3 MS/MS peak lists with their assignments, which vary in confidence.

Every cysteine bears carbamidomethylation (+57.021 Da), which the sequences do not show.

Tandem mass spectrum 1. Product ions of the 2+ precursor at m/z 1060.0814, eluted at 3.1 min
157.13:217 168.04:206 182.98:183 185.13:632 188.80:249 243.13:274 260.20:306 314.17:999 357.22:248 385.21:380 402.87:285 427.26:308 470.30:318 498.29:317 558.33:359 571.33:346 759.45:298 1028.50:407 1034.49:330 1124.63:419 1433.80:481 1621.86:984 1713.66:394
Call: ALELASTAQEELLFETILK
ID confidence: 90%
Other possibilities: -
Matched intensity: 54% | Bonds covered: 6 of 18
Peaks accounted for: 157.13 is a2, 185.13 is b2, 243.13 is internal LE, 260.20 is y2, 314.17 is b3, 427.26 is b4, 470.30 is a5, 498.29 is b5, 1433.80 is y12, 1621.86 is y14

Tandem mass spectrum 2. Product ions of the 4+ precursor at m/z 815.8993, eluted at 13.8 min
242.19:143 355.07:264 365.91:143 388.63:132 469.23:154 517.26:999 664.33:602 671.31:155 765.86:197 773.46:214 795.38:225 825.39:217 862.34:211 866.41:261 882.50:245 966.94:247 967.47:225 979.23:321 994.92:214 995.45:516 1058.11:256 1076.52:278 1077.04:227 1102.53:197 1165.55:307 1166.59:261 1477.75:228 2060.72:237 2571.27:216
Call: ILLKPDDVM(ox)DGVASM(ox)IHEVGIEAMFPDGTK
ID confidence: 90%
Other possibilities: -
Matched intensity: 44% | Bonds covered: 8 of 29
Peaks accounted for: 242.19 is internal LK, 517.26 is y5, 664.33 is y6, 765.86 is y14(2+), 795.38 is y7, 866.41 is y8, 995.45 is y9, 1077.04 is b20(2+), 1165.55 is y11

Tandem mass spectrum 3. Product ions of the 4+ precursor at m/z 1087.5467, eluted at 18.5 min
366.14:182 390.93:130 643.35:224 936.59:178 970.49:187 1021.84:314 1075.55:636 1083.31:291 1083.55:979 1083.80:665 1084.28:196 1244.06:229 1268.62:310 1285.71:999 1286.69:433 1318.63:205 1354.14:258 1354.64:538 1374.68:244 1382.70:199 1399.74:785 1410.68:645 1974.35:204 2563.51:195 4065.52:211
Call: KVGIFNYITQFVNTHQEEEDENALKNPLSEALEGLTQK
ID confidence: 60%
Other possibilities: none of these (40%)
Peaks accounted for: 643.35 is y12(2+), 1075.55 is y10, 1083.31 is p-17(4+), 1285.71 is y12, 1318.63 is b22(2+), 1354.14 is b23(2+), 1354.64 is b23(2+) 13C, 1382.70 is y13-17, 1399.74 is y13, 1410.68 is b24(2+)

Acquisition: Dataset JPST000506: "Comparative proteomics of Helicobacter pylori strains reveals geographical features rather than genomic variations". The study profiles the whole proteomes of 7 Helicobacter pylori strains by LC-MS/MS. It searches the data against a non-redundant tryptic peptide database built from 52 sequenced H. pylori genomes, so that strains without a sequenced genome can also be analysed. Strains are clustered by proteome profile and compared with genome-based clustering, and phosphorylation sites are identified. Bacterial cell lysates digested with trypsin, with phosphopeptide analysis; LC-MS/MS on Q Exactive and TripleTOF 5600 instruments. Sample conditions: organism: Helicobacter pylori. Proteins were digested with trypsin.